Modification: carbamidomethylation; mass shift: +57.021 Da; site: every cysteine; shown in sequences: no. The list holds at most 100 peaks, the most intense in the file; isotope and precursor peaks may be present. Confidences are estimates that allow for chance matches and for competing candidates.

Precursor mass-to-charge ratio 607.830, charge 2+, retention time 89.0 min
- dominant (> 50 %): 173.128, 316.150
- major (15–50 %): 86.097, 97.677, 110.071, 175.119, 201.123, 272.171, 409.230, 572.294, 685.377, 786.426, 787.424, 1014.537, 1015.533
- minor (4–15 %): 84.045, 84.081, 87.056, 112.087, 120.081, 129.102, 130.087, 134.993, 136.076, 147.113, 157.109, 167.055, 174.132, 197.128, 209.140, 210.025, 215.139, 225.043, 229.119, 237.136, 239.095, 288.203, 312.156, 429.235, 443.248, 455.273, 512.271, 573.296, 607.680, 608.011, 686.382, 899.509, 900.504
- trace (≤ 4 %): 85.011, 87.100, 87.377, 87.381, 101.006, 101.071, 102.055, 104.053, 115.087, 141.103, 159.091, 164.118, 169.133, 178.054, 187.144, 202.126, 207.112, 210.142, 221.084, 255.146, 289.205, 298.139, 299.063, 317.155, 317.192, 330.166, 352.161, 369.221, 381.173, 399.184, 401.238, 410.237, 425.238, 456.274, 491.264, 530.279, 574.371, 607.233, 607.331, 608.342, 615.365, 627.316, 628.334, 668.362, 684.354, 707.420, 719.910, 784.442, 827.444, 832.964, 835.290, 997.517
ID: SLDLTLYHPR, firm
Modifications: none; Chemical formula: C55H87N15O16; Calculated monoisotopic mass: 1213.6455 Da; Explained intensity: 70%; Organism: Leishmania tarentolae; Observed mass: 1213.645 Da
Peak assignments:
- 86.10: imm(L/I)
- 87.10: imm(L/I) isotope
- 110.07: imm(H)
- 112.09: imm(R-NH3)
- 136.08: imm(Y)
- 157.11: y1-H2O
- 173.13: a2
- 174.13: a2 isotope
- 175.12: y1
- 187.14: int. LT-CO
- 197.13: int. LT-H2O
- 201.12: b2
- 202.13: b2 isotope
- 215.14: int. LT
- 229.12: int. LD
- 255.15: y2-NH3
- 272.17: y2
- 298.14: b3-H2O
- 312.16: int. DLT-H2O
- 316.15: b3
- 317.16: b3 isotope
- 330.17: int. DLT
- 401.24: a4
- 409.23: y3
- 410.24: y3 isotope
- 429.24: b4
- 443.25: int. LDLT
- 512.27: b5-H2O
- 530.28: b5
- 572.29: y4
- 573.30: y4 isotope
- 685.38: y5
- 686.38: y5 isotope
- 786.43: y6
- 787.42: y6 isotope
- 899.51: y7
- 900.50: y7 isotope
- 997.52: y8-NH3
- 1014.54: y8
- 1015.53: y8 isotope

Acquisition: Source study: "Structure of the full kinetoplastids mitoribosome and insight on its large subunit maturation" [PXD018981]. Organisms in this study: Leishmania tarentolae and Trypanosoma cruzi cruzi. Protease used: trypsin. Instrument: Q Exactive, HCD.